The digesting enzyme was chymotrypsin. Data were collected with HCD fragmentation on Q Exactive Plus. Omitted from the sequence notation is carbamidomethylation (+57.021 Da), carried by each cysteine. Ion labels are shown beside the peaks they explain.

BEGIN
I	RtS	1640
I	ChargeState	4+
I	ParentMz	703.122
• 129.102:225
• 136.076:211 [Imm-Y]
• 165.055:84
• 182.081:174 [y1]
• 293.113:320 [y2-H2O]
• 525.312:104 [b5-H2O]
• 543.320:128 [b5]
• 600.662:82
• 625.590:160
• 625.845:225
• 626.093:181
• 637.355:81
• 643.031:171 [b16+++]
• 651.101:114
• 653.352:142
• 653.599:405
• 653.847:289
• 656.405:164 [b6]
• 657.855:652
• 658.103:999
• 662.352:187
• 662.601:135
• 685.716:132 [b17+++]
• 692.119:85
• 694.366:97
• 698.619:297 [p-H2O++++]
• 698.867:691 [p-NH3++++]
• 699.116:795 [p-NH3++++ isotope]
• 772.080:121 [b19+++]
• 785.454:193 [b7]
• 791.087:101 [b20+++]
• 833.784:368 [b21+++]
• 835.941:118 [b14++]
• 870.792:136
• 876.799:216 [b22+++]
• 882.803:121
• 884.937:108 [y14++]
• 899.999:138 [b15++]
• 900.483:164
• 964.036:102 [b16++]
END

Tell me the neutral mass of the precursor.
2808.459 Da, calculated as (m/z − 1.00728) × 4.

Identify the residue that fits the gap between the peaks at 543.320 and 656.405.
Delta = 113.085; match: leucine or isoleucine (L/I) (residue mass 113.084).

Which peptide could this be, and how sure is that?
RVISSIEQKTERNEKKQQMGKEY (99%)